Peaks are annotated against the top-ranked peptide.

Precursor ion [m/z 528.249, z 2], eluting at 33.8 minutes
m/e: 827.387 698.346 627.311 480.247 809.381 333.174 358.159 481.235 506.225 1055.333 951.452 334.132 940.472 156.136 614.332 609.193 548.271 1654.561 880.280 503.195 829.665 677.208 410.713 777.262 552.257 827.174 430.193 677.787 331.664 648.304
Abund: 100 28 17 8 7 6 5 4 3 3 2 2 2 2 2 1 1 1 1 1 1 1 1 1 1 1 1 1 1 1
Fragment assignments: 333.174: y3 +ADK | 480.247: y4 +F | 627.311: y5 +F | 698.346: y6 +A | 827.387: y7 +E | 940.472: y8 +I | 358.159: b3 +DIE | 809.381: y7-H2O
Proposed sequence: DIEAFFADK (0.99)
Explained intensity: 83%; Protein match: Aminopeptidase (PDIGIT_LOCUS14916, A0A9W4USV9); Residues: 940-948; Organism: Periconia digitata; Residues the ladder does not order: A7-K9

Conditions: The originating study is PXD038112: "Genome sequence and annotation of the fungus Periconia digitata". This one is from Periconia digitata. Protein digestion was performed with trypsin. Instrument used: timsTOF Pro.